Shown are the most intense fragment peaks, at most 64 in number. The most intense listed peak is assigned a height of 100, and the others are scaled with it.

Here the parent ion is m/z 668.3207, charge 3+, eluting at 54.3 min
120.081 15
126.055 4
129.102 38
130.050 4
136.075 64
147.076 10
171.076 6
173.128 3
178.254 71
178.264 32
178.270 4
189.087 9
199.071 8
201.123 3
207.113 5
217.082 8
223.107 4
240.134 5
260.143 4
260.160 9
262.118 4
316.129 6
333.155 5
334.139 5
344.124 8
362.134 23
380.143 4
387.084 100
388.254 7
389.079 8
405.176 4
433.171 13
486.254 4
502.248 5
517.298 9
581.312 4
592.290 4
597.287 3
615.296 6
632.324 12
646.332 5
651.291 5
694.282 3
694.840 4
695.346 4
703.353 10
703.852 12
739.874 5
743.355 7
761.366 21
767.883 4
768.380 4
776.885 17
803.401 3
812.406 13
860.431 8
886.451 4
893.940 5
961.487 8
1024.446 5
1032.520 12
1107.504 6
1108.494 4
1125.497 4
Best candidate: ESYAFNMKATVEDEKLQ
Match confidence: 0.99
Molecular formula: C87H135N21O31S; Error: +2.5 ppm; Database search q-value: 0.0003; Species: Homo sapiens; Observed mass: 2001.940 Da
Peak annotations: 120.081 = imm F, 130.050 = y1-NH3, 136.075 = imm Y, 147.076 = y1, 173.128 = int TV-CO, 189.087 = a2, 199.071 = b2-H2O, 201.123 = int TV, 217.082 = b2, 260.143 = int MK, 260.160 = y2, 262.118 = int FN, 333.155 = int AFN, 362.134 = b3-H2O, 380.143 = b3, 388.254 = y3, 433.171 = b4-H2O, 486.254 = int DEKL, 517.298 = y4, 615.296 = y5-NH3, 632.324 = y5, 646.332 = y11 2+, 694.282 = b6-H2O, 694.840 = y12-NH3 2+, 695.346 = y12-NH3 2+ 13C, 703.353 = y12 2+, 703.852 = y12 2+ 13C, 743.355 = y6-H2O, 761.366 = y6, 767.883 = y13-H2O 2+, 768.380 = y13-NH3 2+, 776.885 = y13 2+, 803.401 = y14-H2O 2+, 812.406 = y14 2+, 860.431 = y7, 893.940 = y15 2+, 961.487 = y8, 1024.446 = b9-H2O, 1032.520 = y9, 1125.497 = b10-H2O

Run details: The biological source of the sample is Homo sapiens. Conditions of this sample: material: brain tumor tissue; clinical group: medulloblastoma; extract: HLA class II immunoprecipitation (Tü39 and L243). No protease step here; the peptides were measured undigested. Precursors were fragmented using HCD; instrument: Orbitrap Fusion Lumos.